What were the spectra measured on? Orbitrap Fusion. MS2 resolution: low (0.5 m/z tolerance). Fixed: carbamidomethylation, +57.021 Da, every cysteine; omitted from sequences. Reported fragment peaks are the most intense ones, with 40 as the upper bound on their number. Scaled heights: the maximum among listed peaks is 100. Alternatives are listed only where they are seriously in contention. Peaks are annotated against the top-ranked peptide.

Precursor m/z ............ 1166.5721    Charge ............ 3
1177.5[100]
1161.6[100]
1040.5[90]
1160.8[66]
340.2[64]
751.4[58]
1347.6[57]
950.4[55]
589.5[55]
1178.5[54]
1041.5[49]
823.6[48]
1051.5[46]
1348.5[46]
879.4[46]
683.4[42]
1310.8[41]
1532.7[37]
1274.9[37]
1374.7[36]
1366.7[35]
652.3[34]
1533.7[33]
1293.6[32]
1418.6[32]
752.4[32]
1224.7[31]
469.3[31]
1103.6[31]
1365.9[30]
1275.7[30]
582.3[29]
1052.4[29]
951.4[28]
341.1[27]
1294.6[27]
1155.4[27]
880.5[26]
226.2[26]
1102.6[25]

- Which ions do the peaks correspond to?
  226.2 (y2) | 340.2 (y3) | 469.3 (y4) | 582.3 (y5) | 683.4 (y6) | 1040.5 (y9) | 1177.5 (y10) | 589.5 (y10^2) | 1347.6 (y12) | 1418.6 (y13) | 1532.7 (y14) | 823.6 (y15^2) | 1274.9 (y23^2) | 652.3 (b5) | 751.4 (b6) | 879.4 (b7) | 950.4 (b8) | 1051.5 (b9) | 1293.6 (b11) | 1365.9 (y25-17^2) | 752.4 (b6 M+1) | 880.5 (b7 M+1) | 951.4 (b8 M+1) | 1041.5 (y9 M+1) | 1052.4 (b9 M+1) | 1178.5 (y10 M+1) | 1294.6 (b11 M+1) | 1348.5 (y12 M+1) | 1533.7 (y14 M+1)

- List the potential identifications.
  1) K[+8.0142]EEQEVQATLESEEVDLNAGLHGNWTLENAK[+8.0142]: 99%

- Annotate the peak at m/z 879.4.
  It is b7 at m/z 879.4: the first 7 residues (KEEQEVQ), charge 1+.